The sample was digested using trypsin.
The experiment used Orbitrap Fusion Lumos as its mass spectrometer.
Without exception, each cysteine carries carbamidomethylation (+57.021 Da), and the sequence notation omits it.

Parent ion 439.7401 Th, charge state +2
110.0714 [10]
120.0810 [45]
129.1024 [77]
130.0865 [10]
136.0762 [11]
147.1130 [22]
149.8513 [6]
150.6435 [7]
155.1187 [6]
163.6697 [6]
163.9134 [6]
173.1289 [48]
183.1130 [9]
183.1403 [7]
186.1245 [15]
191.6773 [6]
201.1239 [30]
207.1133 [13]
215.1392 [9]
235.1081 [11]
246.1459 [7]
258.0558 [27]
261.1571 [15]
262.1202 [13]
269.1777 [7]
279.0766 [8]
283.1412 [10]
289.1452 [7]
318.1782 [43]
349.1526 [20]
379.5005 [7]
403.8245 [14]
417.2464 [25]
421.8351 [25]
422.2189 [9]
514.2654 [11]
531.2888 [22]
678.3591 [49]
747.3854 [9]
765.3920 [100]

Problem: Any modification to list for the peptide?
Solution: No modification to report.

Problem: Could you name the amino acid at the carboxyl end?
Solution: Residue: lysine (K).

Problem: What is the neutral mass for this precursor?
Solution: The m/z less the proton mass (1.00728), all multiplied by 2, is 877.466 Da.

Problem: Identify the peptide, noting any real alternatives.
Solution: ISFNVGNK 0.99

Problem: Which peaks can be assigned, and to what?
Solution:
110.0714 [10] unknown
120.0810 [45] imm. F
129.1024 [77] y1-H2O
130.0865 [10] y1-NH3
136.0762 [11] unknown
147.1130 [22] y1
149.8513 [6] unknown
150.6435 [7] unknown
155.1187 [6] unknown
163.6697 [6] unknown
163.9134 [6] unknown
173.1289 [48] a2
183.1130 [9] b2-H2O
183.1403 [7] unknown
186.1245 [15] unknown
191.6773 [6] unknown
201.1239 [30] b2
207.1133 [13] SF-CO internal
215.1392 [9] unknown
235.1081 [11] SF internal
246.1459 [7] unknown
258.0558 [27] unknown
261.1571 [15] y2
262.1202 [13] FN internal
269.1777 [7] unknown
279.0766 [8] unknown
283.1412 [10] unknown
289.1452 [7] unknown
318.1782 [43] y3
349.1526 [20] SFN internal
379.5005 [7] unknown
403.8245 [14] unknown
417.2464 [25] y4
421.8351 [25] unknown
422.2189 [9] unknown
514.2654 [11] y5-NH3
531.2888 [22] y5
678.3591 [49] y6
747.3854 [9] y7-H2O
765.3920 [100] y7